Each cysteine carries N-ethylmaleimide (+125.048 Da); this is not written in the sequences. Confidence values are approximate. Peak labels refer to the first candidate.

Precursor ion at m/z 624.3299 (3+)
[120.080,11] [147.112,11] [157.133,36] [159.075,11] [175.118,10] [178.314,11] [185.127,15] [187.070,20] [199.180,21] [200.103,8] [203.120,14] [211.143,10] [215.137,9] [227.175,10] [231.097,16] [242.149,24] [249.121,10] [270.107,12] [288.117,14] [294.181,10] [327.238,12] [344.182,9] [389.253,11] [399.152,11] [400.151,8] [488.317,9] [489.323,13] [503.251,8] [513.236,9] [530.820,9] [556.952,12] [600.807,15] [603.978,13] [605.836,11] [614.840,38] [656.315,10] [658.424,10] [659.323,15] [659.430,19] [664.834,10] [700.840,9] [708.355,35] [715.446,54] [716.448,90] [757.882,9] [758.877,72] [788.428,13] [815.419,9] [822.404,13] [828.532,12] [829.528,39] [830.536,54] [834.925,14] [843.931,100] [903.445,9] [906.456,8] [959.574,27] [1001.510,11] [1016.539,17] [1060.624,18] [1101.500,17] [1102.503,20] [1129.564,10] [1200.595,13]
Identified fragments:
175.12,y(1) +R
659.32,y(5)
1001.51,y(8) +QTL
1129.56,y(9) +Q
1200.60,y(10) +A
600.81,y(10)++
664.83,y(11)++ +Q
708.36,y(12)++ +S
758.88,y(13)++ +T
815.42,y(14)++ +L
843.93,y(15)++ +G
185.13,b(2) +AL
242.15,b(3) +G
656.32,y(11)-NH3++
834.93,y(15)-H2O++
157.13,a(2)
120.08,imm F
Peptide: ALGLTSQAQQTLHEAFR [high]
Elemental formula: C81H131N25O26; Precursor error: -1.0 ppm; Matched intensity: 34%; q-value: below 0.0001; Observed mass: 1869.968 Da; Residues whose order the peaks leave open: A1-L2, Q10-L12, H13-F16

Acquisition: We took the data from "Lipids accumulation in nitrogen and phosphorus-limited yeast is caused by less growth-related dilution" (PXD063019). Species in the dataset: Yarrowia lipolytica and Rhodotorula toruloides. Peptides were generated by digestion with trypsin. Acquired with HCD fragmentation.